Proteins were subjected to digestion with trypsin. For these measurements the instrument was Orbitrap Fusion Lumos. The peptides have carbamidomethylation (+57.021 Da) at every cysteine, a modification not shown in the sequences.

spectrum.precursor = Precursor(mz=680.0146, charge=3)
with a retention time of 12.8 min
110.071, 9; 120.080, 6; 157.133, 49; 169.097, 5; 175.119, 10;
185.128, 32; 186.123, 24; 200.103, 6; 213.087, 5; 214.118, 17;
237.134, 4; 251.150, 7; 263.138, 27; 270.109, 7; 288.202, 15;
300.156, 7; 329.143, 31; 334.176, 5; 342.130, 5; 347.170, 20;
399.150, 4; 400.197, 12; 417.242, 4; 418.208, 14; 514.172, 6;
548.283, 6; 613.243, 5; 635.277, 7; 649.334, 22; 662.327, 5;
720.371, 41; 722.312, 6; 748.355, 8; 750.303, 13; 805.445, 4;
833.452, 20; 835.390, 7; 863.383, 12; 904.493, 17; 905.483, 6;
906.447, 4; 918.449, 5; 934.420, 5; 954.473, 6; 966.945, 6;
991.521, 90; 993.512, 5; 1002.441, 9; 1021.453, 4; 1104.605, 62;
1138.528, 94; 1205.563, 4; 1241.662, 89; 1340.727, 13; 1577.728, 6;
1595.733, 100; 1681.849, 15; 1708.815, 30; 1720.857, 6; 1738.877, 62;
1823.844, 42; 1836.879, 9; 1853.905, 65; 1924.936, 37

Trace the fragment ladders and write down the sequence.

Charge 3+ and m/z 680.0146 put the neutral mass of the precursor at 2037.022 Da.

We read the y series from the C-terminus, starting from water plus a proton (19.018):
y1 175.119: +156.101 = R
y2 288.202: +113.083 = L/I
y3 417.242: +129.040 = E
y4 548.283: +131.041 = M
y5 649.334: +101.051 = T
y6 720.371: +71.037 = A
y7 833.452: +113.081 = L/I
y8 904.493: +71.041 = A
y9 991.521: +87.028 = S
y10 1104.605: +113.084 = L/I
y11 1241.662: +137.057 = H
y12 1340.727: +99.065 = V
y? 1681.849: +341.122 = a gap of unknown composition
y? 1738.877: +57.028 = G
y? 1853.905: +115.028 = D
y? 1924.936: +71.031 = A
What remains between the final y ion and the whole peptide (MH+)? 113.09 = L/I

Series: b; read from: N-terminus; start: a proton (1.007):
b2 185.128: +184.121 = a gap consistent with A + L/I
b3 300.156: +115.028 = D
b? 934.420: +634.264 = a gap of unknown composition
b? 1205.563: +271.143 = a gap consistent with D + R

From these steps alone: LADG[341.122]VHLSALATMELR. Any L could be I.

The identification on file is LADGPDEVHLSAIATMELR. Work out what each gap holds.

341.122 = PDE (calculated 341.122)
Total: 2037.020 Da calculated, 2037.022 Da from the precursor.

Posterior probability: 0.99
Interpreted peaks: y1 (175.119); y2 (288.202); y3 (417.242); y4 (548.283); y5 (649.334); y6 (720.371); y7 (833.452); y8 (904.493); y9 (991.521); y10 (1104.605); y11 (1241.662); y12 (1340.727); y15 (1681.849); y16 (1738.877); y17 (1853.905); y18 (1924.936); b2 (185.128); b3 (300.156); b9 (934.420); b12 (1205.563); y16-H2O (1720.857); y17-NH3 (1836.879); y17-H2O²⁺ (918.449); y18-NH3²⁺ (954.473); a2 (157.133); int PD (213.087); int VH (237.134); int HL (251.150); int DGP (270.109); int PDE (342.130); int GPDE (399.150); imm(H) (110.071)